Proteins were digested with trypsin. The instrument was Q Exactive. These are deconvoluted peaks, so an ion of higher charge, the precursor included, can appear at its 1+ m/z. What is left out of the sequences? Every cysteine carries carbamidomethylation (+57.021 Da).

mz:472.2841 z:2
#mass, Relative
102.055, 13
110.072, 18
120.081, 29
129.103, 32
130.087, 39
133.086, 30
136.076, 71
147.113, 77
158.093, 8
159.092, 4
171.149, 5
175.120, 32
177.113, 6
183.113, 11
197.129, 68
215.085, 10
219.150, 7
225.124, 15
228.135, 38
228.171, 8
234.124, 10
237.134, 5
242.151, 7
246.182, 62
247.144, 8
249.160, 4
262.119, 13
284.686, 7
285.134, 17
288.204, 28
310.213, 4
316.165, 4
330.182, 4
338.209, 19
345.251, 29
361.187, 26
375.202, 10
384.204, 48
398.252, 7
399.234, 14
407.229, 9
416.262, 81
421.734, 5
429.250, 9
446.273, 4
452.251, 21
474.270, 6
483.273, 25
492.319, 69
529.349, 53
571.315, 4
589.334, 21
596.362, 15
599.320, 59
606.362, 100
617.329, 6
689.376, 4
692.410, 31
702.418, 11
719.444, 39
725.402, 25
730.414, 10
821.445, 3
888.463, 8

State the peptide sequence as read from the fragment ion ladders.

Precursor record: m/z 472.2841 | charge 2+ | neutral mass 942.554 Da.

y ladder (C-terminus first), start = water + proton (19.018):
y1 147.113: +128.095 = K
y2 246.182: +99.069 = V
y3 345.251: +99.069 = V
y4 492.319: +147.068 = F
y5 606.362: +114.043 = N
y6 719.444: +113.082 = L/I
From the last y ion to the intact peptide (MH+): 224.12 = an unresolved gap

b ladder from the N-terminus, baseline proton = 1.007:
b ion 225.124: +224.117 = an unresolved gap
b ion 338.209: +113.085 = L/I
b ion 452.251: +114.042 = N
b ion 599.320: +147.069 = F
What remains between the final b ion and the whole peptide (MH+, less water)? 326.23 = an unresolved gap

The steps fix [224.117 Da]LNFVVK, where a mass stands for residues that they leave open. Each L may be isoleucine.

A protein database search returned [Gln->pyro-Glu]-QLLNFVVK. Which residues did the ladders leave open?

[Gln->pyro-Glu]-QL weighs 224.116, for the gap of 224.117.
Peptide mass: 942.554 Da (calculated).

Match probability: 0.99
Ions assigned: 120.081 imm F; 129.103 y(1)-H2O; 130.087 y(1)-NH3; 147.113 y(1); 197.129 a(2); 219.150 internal FV-CO; 225.124 b(2); 228.135 internal LN; 228.171 y(2)-H2O; 234.124 internal NF-CO; 246.182 y(2); 247.144 internal FV; 262.119 internal NF; 310.213 a(3); 338.209 b(3); 345.251 y(3); 361.187 internal NFV; 375.202 internal LNF; 452.251 b(4); 474.270 internal LNFV; 492.319 y(4); 589.334 y(5)-NH3; 599.320 b(5); 606.362 y(5); 702.418 y(6)-NH3; 719.444 y(6)